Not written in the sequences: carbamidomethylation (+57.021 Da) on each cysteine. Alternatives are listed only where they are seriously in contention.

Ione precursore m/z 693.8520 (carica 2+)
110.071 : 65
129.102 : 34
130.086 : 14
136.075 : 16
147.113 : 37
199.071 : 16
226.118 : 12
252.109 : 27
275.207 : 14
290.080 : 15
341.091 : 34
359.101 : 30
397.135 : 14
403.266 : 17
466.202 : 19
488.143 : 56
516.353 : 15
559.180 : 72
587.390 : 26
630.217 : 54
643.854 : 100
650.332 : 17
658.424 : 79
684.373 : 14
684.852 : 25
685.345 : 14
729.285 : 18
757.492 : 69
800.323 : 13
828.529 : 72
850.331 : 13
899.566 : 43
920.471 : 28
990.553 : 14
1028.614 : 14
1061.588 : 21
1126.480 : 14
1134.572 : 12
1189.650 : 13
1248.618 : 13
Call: (-17.03)-QSCEAAVAAIQKK
ID confidence: 99%
PTMs: cyclisation to pyroglutamate on the N-terminus | Molecular formula: C58H99N17O20S | Calculated mass: 1385.6973 Da | Precursor mass error: -5.7 ppm | Bond coverage: 11 of 12 | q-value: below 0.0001 | Precursor neutral mass: 1385.689 Da | Order taken from the database: Q1-S2
Fragment annotation: 129.102 (y1-H2O); 130.086 (y1-NH3); 147.113 (y1); 199.071 (b2); 275.207 (y2); 290.080 (internal CE); 341.091 (b3-H2O); 359.101 (b3); 403.266 (y3); 488.143 (b4); 516.353 (y4); 559.180 (b5); 587.390 (y5); 630.217 (b6); 658.424 (y6); 684.852 (prec-H2O²⁺); 685.345 (prec-NH3²⁺); 729.285 (b7); 757.492 (y7); 800.323 (b8); 828.529 (y8); 899.566 (y9); 1028.614 (y10)
Probably co-isolated: HNVDPDGDYLIK/2 at m/z 693.33, with 252.109 (b2); 466.202 (b4); 850.331 (b8); 920.471 (y8); 1126.480 (b10); 1134.572 (y10)

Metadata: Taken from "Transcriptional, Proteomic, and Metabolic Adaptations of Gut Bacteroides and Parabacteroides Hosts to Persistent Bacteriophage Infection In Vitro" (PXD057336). The peptides come from proteins digested with trypsin. Spectra were recorded on Orbitrap Exploris 480 using HCD fragmentation.